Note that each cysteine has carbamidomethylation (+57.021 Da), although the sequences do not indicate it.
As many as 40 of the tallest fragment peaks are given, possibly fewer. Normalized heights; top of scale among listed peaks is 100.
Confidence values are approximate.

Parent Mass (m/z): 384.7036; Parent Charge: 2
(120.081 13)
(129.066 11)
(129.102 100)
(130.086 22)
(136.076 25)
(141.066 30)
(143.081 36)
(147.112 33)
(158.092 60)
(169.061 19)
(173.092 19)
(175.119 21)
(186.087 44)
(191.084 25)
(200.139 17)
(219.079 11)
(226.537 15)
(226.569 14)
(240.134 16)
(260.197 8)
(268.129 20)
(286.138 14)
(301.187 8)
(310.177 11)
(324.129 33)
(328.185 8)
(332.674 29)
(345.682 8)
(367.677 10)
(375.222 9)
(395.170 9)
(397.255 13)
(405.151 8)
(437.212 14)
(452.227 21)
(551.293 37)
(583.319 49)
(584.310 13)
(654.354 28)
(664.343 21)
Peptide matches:
1. NAGEHIK [firm, 98%]
PTMs: none
Elemental formula: C32H53N11O11
Monoisotopic mass: 767.3926 Da
Share of listed intensity explained: 48%
Bonds covered: 5 of 6
Precursor neutral mass: 767.393 Da
Specificity: one end was not made by the enzyme
Order not fixed by the main ion series: G3-E4
Explained peaks:
y1-H2O: 129.102
y1-NH3: 130.086
y1: 147.112
a2: 158.092
b2-NH3: 169.061
b2: 186.087
y2: 260.197
int(GEH): 324.129
int(AGEH): 395.170
y3: 397.255
int(GEHI): 437.212
y5: 583.319
y6: 654.354

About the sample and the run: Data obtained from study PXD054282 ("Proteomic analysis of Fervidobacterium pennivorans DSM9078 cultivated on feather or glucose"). Taxonomy: Fervidobacterium pennivorans DSM 9078. The sample was digested using trypsin. The measurements were made on Orbitrap Exploris 480.